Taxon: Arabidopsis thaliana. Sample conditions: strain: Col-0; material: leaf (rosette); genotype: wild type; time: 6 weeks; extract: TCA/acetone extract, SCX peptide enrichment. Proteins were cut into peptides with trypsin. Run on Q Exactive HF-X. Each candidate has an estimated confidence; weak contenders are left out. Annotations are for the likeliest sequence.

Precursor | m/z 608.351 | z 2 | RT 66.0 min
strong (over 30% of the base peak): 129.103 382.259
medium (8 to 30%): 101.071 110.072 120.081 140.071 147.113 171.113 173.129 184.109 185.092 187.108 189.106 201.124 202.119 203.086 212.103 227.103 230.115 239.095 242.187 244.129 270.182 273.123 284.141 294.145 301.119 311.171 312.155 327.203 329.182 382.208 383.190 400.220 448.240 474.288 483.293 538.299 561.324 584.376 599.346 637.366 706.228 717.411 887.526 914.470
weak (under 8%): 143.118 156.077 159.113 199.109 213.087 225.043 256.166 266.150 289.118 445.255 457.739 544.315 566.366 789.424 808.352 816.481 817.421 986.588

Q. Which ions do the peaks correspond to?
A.
mz,ion
101.071,a1+
202.119,a2+
212.103,b2-H2O+
213.087,b2-NH3+
230.115,b2+
256.166,internal-VGV
270.182,internal-VAV
311.171,b3-H2O+
312.155,b3-NH3+
327.203,internal-VAVG
329.182,b3+
382.208,b4-H2O+
383.190,b4-NH3+
400.220,b4+
448.240,y4+
483.293,b10-H2O++
538.299,b6-H2O+
544.315,y11++
561.324,y5+
599.346,parent-H2O++
637.366,b7-H2O+
717.411,y7+
816.481,y8+
887.526,y9+
986.588,y10+

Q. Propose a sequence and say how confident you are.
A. QTVAVGVIKSVD (99%)

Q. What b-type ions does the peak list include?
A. b2, b3 and b4.

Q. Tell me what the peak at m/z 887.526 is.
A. m/z 887.526, ion y9+, the last 9 residues (AVGVIKSVD), charge 1+.

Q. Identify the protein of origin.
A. Elongation factor 1-alpha 1 (A1, P0DH99), residues 419 to 430 (other genes whose proteins hold it: 5).